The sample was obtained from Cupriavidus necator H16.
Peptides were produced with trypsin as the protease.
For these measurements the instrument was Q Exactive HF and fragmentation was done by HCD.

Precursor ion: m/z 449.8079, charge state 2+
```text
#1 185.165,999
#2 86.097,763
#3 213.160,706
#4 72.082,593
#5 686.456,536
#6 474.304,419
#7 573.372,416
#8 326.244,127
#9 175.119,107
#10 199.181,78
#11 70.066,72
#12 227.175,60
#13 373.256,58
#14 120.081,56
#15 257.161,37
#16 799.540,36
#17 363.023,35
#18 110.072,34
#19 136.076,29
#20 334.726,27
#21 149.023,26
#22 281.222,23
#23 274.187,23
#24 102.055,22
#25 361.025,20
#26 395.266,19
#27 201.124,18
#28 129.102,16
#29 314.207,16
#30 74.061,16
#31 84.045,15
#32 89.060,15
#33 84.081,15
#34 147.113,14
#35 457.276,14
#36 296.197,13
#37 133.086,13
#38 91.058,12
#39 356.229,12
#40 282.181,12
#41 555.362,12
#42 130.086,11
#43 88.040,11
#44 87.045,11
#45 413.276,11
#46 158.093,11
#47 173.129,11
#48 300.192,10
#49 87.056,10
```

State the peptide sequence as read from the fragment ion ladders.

Precursor (2+) at m/z 449.8079: neutral mass 897.601 Da.

We read the y series from the C-terminus, starting from water plus a proton (19.018):
y1 175.119: +156.101 = R
y2 274.187: +99.068 = V
y3 373.256: +99.069 = V
y4 474.304: +101.048 = T
y5 573.372: +99.068 = V
y6 686.456: +113.084 = L/I
y7 799.540: +113.084 = L/I
Last y ion to whole peptide (MH+): 99.07 = V

The b series goes from the N-terminus, and its starting value is a proton (1.007):
b2 213.160: +212.153 = a gap that fits L/I + V (order open)
b3 326.244: +113.084 = L/I

VLLVTVVR matches; calculated mass 897.601 Da. The steps do not tell L from I, so the letters chosen there are not shown by the ladders.

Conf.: near certain
Interpreted peaks:
72.082 → imm V
74.061 → imm T
86.097 → imm L/I
158.093 → y1-NH3
173.129 → VT-CO internal
175.119 → y1
185.165 → a2
199.181 → LL-CO internal
201.124 → VT internal
213.160 → b2
227.175 → LL internal
257.161 → y2-NH3
274.187 → y2
282.181 → VTV-H2O internal
296.197 → LVT-H2O internal
300.192 → VTV internal
314.207 → LVT internal
326.244 → b3
334.726 → y6-H2O 2+
356.229 → y3-NH3
373.256 → y3
413.276 → LVTV internal
457.276 → y4-NH3
474.304 → y4
555.362 → y5-H2O
573.372 → y5
686.456 → y6
799.540 → y7